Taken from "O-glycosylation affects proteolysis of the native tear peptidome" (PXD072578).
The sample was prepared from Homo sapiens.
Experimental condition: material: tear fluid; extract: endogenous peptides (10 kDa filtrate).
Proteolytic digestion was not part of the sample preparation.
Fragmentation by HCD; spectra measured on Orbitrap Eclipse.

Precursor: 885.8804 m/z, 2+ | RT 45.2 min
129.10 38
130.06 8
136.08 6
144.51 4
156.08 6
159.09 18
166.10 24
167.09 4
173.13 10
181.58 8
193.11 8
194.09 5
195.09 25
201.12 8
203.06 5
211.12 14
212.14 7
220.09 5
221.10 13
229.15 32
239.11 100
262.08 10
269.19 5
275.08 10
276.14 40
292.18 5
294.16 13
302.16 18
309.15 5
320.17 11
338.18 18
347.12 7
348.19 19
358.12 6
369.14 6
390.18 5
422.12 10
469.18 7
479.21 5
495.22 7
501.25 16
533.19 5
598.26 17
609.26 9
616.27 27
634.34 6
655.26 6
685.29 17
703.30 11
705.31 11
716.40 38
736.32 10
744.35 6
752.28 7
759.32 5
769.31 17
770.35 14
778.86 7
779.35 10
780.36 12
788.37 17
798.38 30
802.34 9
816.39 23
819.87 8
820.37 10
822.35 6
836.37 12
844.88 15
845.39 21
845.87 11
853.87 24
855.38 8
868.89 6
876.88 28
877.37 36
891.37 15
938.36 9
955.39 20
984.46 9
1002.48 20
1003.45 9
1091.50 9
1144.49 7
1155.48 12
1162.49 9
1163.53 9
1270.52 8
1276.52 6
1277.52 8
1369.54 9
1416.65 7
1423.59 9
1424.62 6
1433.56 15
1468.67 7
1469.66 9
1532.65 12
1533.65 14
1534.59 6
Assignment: HTVYDSIWC[Carbamidomethyl]NM[Oxidation]KSN
Conf.: secure, 99%
Mods: carbamidomethylation on C9 and oxidation on M11; Error: -2.2 ppm; Cleavages seen: 12 of 13; From protein: Mammaglobin-B (SCGB2A1, O75556); Neutral mass: 1769.746 Da; Residues whose order the peaks leave open: H1-T2
Annotation:
* 220.09 = y2
* 348.19 = y3
* 495.22 = y4
* 609.26 = y5
* 769.31 = y6
* 955.39 = y7
* 1155.48 = y9
* 1270.52 = y10
* 1433.56 = y11
* 1532.65 = y12
* 239.11 = b2
* 338.18 = b3
* 501.25 = b4
* 616.27 = b5
* 703.30 = b6
* 816.39 = b7
* 1002.48 = b8
* 1162.49 = b9
* 1276.52 = b10
* 1423.59 = b11
* 819.87 = b13²⁺
* 752.28 = y6-NH3
* 891.37 = y7-CH4SO
* 938.36 = y7-NH3
* 469.18 = y7-H2O²⁺
* 221.10 = b2-H2O
* 320.17 = b3-H2O
* 598.26 = b5-H2O
* 685.29 = b6-H2O
* 798.38 = b7-H2O
* 984.46 = b8-H2O
* 1144.49 = b9-H2O
* 1533.65 = b12-H2O
* 211.12 = a2
* 876.88 = p-H2O²⁺
* 877.37 = p-NH3²⁺
* 173.13 = internal TV-CO
* 201.12 = internal TV
* 275.08 = internal C[Carbamidomethyl]N
* 347.12 = internal WC[Carbamidomethyl]
* 422.12 = internal C[Carbamidomethyl]NM[Oxidation]
* 479.21 = internal TVYD
* 136.08 = imm. Y
* 159.09 = imm. W
* 820.37 = b13²⁺ isotope
* 1277.52 = b10 isotope